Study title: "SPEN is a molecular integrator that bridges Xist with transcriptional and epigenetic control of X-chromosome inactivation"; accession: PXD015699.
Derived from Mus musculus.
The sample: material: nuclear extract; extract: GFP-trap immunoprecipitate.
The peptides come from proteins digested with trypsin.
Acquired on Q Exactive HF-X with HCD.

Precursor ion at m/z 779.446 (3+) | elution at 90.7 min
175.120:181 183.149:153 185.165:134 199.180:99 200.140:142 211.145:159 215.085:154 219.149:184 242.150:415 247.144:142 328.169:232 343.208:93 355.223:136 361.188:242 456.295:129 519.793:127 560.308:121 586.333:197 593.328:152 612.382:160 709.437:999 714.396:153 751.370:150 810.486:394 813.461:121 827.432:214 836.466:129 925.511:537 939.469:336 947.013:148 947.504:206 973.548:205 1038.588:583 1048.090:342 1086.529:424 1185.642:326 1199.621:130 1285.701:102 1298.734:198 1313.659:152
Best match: IQVCERPLVFLLDTPGVLAPR - 99%
Formula: C107H178N28O28S | Bonds covered: 11 of 20 | From protein: Mitochondrial ribosome-associated GTPase 1 (Mtg1, Q8R2R6) | Residues: 189-209 | Taxon: Mus musculus | Order not shown by the fragments: I1-Q2, V3-V9, G16-V17, A19-P20
Peaks accounted for:
175.120 181 y1
183.149 153 internal PL-CO
185.165 134 n/a
199.180 99 n/a
200.140 142 n/a
211.145 159 internal PL
215.085 154 n/a
219.149 184 n/a
242.150 415 b2
247.144 142 n/a
328.169 232 n/a
343.208 93 y3
355.223 136 y7(2+)
361.188 242 n/a
456.295 129 y4
519.793 127 b9(2+)
560.308 121 n/a
586.333 197 n/a
593.328 152 b10(2+)
612.382 160 y6
709.437 999 y7
714.396 153 n/a
751.370 150 n/a
810.486 394 y8
813.461 121 n/a
827.432 214 n/a
836.466 129 n/a
925.511 537 y9
939.469 336 n/a
947.013 148 n/a
947.504 206 n/a
973.548 205 n/a
1038.588 583 b9
1048.090 342 y19(2+)
1086.529 424 n/a
1185.642 326 b10
1199.621 130 n/a
1285.701 102 n/a
1298.734 198 b11
1313.659 152 n/a
Likely interfering peptide: VFNLFCLYGNIEK (2+, m/z 780.40): b2 (247.144), b3 (361.188), y5 (560.308), y9 (1086.529), y10 (1199.621), y11 (1313.659)